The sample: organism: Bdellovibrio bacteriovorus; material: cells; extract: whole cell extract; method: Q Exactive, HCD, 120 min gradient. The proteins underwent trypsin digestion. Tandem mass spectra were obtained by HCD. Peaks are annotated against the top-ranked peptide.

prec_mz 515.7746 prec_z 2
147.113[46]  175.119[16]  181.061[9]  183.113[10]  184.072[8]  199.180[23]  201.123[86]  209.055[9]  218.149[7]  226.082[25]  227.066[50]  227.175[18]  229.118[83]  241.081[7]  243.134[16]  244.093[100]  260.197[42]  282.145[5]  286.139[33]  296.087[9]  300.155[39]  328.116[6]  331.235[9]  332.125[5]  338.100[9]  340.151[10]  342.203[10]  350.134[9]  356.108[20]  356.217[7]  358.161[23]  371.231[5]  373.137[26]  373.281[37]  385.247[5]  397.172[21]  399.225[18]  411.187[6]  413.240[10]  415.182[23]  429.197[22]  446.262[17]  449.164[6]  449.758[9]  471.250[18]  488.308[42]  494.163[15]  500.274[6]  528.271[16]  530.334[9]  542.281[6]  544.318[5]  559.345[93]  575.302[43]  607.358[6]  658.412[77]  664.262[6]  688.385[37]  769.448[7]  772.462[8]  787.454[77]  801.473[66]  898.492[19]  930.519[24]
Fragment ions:
y1 147.113
y2 260.197
y3 373.281
y4 488.308
y5 559.345
y6 658.412
y7 787.454
b2 244.093
b3 373.137
y7-18 769.448
y8-17 898.492
b2-18 226.082
b2-17 227.066
b3-17 356.108
LL-28 internal 199.180
LL internal 227.175
EVA-18 internal 282.145
VAD internal 286.139
EVA internal 300.155
VADL internal 399.225
ADLL internal 413.240
EVAD internal 415.182
Match: DQEVADLLK (confidence 0.99)
Modifications: none
Formula: C44H75N11O17
Precursor mass error: +0.4 ppm
Species: Bdellovibrio bacteriovorus
Precursor neutral mass: 1029.535 Da
Looks chimeric with: VELIEDLAK (2+, m/z 515.30): y2 218.149, b2 229.118, y3 331.235, b3 342.203, y4 446.262, y5 575.302, y6 688.385, y7 801.473, y8 930.519